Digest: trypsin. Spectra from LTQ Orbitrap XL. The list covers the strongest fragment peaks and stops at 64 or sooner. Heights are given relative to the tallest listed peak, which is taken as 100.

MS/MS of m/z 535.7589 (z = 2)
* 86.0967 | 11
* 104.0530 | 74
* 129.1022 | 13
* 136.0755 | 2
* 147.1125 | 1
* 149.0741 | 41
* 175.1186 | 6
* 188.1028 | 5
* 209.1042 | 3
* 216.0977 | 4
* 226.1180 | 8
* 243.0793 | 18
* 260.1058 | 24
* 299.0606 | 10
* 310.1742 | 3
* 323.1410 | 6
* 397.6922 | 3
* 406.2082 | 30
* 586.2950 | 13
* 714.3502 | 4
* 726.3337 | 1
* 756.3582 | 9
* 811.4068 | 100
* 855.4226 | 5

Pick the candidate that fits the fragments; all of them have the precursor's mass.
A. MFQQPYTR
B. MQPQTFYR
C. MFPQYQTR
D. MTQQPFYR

Option B.

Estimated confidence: 0.99
Peaks accounted for:
104.0530,imm M
136.0755,imm Y
175.1186,y1
226.1180,int. QP
243.0793,b2-NH3
260.1058,b2
397.6922,y6-NH3++
406.2082,y6++
586.2950,y4
714.3502,y5
811.4068,y6